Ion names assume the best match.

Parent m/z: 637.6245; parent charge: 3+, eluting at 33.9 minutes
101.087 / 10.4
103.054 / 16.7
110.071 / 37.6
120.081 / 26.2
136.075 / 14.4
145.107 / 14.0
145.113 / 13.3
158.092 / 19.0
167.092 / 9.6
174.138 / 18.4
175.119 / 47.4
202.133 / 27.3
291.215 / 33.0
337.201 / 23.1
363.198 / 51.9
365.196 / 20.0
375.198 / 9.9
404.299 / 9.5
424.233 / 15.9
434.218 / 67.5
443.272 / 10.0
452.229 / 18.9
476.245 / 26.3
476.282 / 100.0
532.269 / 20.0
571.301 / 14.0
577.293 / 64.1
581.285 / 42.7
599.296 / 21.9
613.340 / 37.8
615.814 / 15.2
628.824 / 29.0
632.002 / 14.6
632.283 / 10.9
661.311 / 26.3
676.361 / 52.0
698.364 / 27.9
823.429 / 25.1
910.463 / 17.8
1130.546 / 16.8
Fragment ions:
175.119: y1
363.198: y3
476.282: y4
613.340: y5
532.269: b3
661.311: b4
158.092: y1-NH3
110.071: imm. H
120.081: imm. F
Best candidate: (+144.10)-LC(+57.02)NEC(+57.02)ADGSFHLSTR - high
Mods: an iTRAQ 4-plex tag on the N-terminus, carbamidomethylation on C2 and carbamidomethylation on C5
Chemical formula: C75[13C]3H123N24[15N]O27S2
Calculated monoisotopic mass: 1909.8533 Da
Backbone bonds with an ion: 6 of 14
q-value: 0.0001
Organism: Homo sapiens
Precursor neutral mass: 1909.852 Da

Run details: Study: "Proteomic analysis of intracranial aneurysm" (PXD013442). The sample analysed here came from Homo sapiens. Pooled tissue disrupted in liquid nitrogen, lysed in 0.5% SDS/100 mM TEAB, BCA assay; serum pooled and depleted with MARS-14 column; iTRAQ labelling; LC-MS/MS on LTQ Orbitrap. The sample: material: brain vessel tissue; groups in itraq mix: control and three intracranial aneurysm subgroups (pooled). Protease used: trypsin. The instrument was LTQ Orbitrap, and the fragmentation method was HCD.